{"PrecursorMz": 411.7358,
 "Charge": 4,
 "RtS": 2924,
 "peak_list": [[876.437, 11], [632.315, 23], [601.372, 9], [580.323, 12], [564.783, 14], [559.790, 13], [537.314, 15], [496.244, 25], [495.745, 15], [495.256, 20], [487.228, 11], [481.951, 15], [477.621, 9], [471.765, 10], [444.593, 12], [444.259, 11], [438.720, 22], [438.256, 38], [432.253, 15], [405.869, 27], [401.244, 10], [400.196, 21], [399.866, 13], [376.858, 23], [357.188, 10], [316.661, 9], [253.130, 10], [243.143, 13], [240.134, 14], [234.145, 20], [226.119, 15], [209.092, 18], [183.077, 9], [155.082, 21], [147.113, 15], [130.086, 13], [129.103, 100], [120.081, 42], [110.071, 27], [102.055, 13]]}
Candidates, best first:
* EAIEKIEEEIKGKK | highly likely, 90%
Modifications: none; Monoisotopic mass: 1642.9142 Da; Precursor error: -0.0 ppm; Share of listed intensity explained: 30%; Backbone bonds with an ion: 5 of 13; Measured neutral mass: 1642.914 Da; Order not fixed by the main ion series: E1-A2, I6-K13
Fragment matches:
  147.113 y(1)
  537.314 y(9)(2+)
  401.244 y(10)(3+)
  444.259 y(11)(3+)
  481.951 y(12)(3+)
  129.103 y(1)-18
  130.086 y(1)-17
  471.765 y(8)-18(2+)
  183.077 b(2)-18
  102.055 a(1)
  444.593 y(11)(3+) isotope
Another precursor seems to contribute: NKNPFHFNSK (3+, m/z 411.54): y(2) 234.145, b(2) 243.143, b(3) 357.188, y(4) 495.256, y(5) 632.315, y(7) 876.437

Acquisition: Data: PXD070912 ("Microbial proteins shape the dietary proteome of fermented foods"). Conditions of this sample: material: tempeh; extract: SDS lysate, S-Trap tryptic peptides. Proteins were proteolysed with trypsin. Tandem mass spectra were obtained on Orbitrap Exploris 480 by means of HCD fragmentation.